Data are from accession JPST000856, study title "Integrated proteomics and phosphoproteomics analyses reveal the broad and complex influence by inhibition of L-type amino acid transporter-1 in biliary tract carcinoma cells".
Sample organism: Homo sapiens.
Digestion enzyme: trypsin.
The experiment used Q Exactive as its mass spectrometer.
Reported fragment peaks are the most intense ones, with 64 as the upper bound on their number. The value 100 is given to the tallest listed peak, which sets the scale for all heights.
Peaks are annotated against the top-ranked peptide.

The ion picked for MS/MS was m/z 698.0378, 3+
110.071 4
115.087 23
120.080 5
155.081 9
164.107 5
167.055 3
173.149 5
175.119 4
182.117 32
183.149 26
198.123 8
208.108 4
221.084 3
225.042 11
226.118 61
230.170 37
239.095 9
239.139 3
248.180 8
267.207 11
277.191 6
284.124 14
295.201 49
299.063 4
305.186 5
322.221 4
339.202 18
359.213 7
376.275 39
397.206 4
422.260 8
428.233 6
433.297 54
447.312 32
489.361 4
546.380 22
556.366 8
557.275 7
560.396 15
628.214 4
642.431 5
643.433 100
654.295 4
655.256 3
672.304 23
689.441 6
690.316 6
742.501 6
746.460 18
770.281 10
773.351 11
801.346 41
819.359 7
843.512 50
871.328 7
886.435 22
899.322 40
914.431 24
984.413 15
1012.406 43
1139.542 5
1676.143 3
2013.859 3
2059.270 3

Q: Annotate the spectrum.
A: y1 = 376.275; y2 = 433.297; y3 = 546.380; y4 = 643.433; y4^2 = 322.221; y5 = 742.501; b1 = 359.213; b3 = 655.256; b4 = 770.281; b5 = 899.322; b6 = 1012.406; b2-H3PO4 = 428.233; b3-H3PO4 = 557.275; b4-H3PO4 = 672.304; b5-H3PO4 = 801.346; b6-H3PO4 = 914.431; b8-H3PO4 = 1139.542; a5 = 871.328; a6 = 984.413; int PQ-CO = 198.123; int PQ = 226.118; int IPQ = 339.202; intact tag = 230.170

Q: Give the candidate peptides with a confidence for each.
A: [TMT6plex]-ES[Phospho]EDEIPQLVPIGK[TMT6plex] [99%]

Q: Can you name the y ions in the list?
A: y1, y2, y3, y4 and y5.

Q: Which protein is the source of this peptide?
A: Ribosomal L1 domain-containing protein 1 (RSL1D1, O76021), residues 360 to 373.

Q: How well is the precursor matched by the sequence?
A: The calculated m/z equals 698.0375; accordingly, the error equals +0.4 ppm.

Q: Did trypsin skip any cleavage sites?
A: It has none.